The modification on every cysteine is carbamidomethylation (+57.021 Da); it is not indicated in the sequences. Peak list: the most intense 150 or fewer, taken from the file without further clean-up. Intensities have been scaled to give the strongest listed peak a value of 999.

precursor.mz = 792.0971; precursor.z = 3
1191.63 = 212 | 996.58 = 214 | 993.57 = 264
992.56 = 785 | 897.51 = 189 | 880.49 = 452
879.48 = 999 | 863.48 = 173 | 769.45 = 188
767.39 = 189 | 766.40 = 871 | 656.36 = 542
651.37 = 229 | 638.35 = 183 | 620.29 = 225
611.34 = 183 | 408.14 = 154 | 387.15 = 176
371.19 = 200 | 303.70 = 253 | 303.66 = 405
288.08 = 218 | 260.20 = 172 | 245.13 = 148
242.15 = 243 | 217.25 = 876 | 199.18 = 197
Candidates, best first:
* TALQELLQVDGDVLIDYEVLK (probable)
Precursor mass error: +0.7 ppm; Explained intensity: 61%; From protein: Ribonuclease 3 (rnc, Q8DT66); Species: Streptococcus mutans; Order not shown by the fragments: T1-L6, D10-V13, Y17-V19, L20-K21
Ions assigned: y2 260.20; y5 651.37; y6 766.40; y7 879.48; y8 992.56; b6 656.36; b7 769.45; b8 897.51; b9 996.58; b6-H2O 638.35; int(LQ) 242.15; int(DGD) 288.08; int(DYE) 408.14; y7 iso1 880.49

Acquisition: The biological source of the sample is Streptococcus mutans serotype C. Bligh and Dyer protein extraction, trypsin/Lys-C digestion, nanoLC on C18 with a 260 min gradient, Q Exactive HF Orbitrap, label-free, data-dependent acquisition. The sample: material: cytoplasmic membrane; medium: Terleckyj defined medium; genotype: wild type. Peptides were produced with trypsin as the protease. Run on Q Exactive HF.